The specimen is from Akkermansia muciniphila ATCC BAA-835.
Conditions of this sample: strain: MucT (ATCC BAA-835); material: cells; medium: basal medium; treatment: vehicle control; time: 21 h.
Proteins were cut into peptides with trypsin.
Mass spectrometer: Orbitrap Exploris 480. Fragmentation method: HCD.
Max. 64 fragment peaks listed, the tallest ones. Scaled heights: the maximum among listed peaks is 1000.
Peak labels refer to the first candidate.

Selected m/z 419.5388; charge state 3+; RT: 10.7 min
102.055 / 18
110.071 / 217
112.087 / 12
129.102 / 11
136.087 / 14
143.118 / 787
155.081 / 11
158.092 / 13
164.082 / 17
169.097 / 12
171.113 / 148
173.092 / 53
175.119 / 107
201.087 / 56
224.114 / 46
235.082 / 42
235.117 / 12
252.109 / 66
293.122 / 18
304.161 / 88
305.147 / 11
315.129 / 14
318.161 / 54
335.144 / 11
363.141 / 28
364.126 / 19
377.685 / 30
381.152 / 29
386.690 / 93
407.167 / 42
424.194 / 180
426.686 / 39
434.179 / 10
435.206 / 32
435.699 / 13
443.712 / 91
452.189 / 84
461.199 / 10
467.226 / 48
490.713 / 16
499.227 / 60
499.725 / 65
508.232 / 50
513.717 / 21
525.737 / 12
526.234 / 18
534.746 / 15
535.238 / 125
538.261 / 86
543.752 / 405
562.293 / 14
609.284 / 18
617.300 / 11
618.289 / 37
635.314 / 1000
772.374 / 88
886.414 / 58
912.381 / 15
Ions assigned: immonium E (102.055) | immonium H (110.071) | immonium R-NH3 (112.087) | a2+ (143.118) | y1-NH3+ (158.092) | int(PA) (169.097) | b2+ (171.113) | int(AE-CO) (173.092) | y1+ (175.119) | int(AE) (201.087) | int(NH-CO) (224.114) | int(HP) (235.117) | int(NH) (252.109) | y2+ (304.161) | int(AEN) (315.129) | y5++ (318.161) | int(ENH-H2O) (363.141) | y6-H2O++ (377.685) | int(ENH) (381.152) | y6++ (386.690) | y7++ (443.712) | int(AENH) (452.189) | int(PAYE) (461.199) | y3+ (467.226) | y8-H2O++ (499.227) | y8-H2O++ iso1 (499.725) | y8++ (508.232) | y9-H2O++ (534.746) | y9-NH3++ (535.238) | y4+ (538.261) | y9++ (543.752) | y5-H2O+ (617.300) | y5-NH3+ (618.289) | y5+ (635.314) | y6+ (772.374) | y7+ (886.414)
Possible peptides: {"GLAENHPAYER": "very high"}
Mods: none | Molecular formula: C54H81N17O18 | Calculated mass: 1255.5945 Da | Mass error: +0.0 ppm | Matched intensity: 88% | Backbone bonds with an ion: 9 of 10 | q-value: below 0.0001 | Source protein: Transcriptional regulator, MarR family with acetyltransferase activity (Amuc_0834, B2UQD2) | Position in protein: 297-307 | Protein's organism: Akkermansia muciniphila | Measured neutral mass: 1255.595 Da | Order not shown by the fragments: G1-L2